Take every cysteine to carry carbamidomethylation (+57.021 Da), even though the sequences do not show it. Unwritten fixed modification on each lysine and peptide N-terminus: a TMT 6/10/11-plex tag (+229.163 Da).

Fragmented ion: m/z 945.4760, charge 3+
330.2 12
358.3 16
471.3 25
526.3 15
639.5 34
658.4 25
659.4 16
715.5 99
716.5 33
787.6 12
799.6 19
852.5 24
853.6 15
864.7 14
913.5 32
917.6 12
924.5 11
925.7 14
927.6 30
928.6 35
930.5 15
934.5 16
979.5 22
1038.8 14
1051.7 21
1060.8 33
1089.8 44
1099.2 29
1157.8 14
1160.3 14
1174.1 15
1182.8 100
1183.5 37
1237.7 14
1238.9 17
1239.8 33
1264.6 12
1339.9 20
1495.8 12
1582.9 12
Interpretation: QLPAPQDEEWASSDAQHGPQGK
How sure: 90%
Also possible: -
Chemical formula: C117[13C]8H190N32[15N]2O41
Calculated monoisotopic mass: 2833.4037 Da
From protein: Protein AHNAK2 (AHNAK2, Q8IVF2)
Location: 193-214
Species: Homo sapiens
Order not shown by the fragments: P3-A4, P5-D7, W10-D14, A15-Q16, P19-K22
Matched peaks: {"330.2": "a1+ or y4++", "471.3": "b2+", "526.3": "y8++", "639.5": "b4+", "658.4": "y4+", "715.5": "y5+", "716.5": "y5+ M+1", "799.6": "y13++", "852.5": "y6+", "853.6": "y6+ M+1", "928.6": "y15++", "979.5": "b7+", "1051.7": "y8+", "1060.8": "b17++", "1182.8": "y20++", "1237.7": "b9+", "1238.9": "y21++"}

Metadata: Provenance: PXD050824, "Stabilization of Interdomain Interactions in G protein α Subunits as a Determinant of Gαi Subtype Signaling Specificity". Species of origin: Homo sapiens. Digestion: trypsin. MS2 spectra: CID, acquired on Orbitrap Fusion. Fragment tolerance: 0.5 m/z.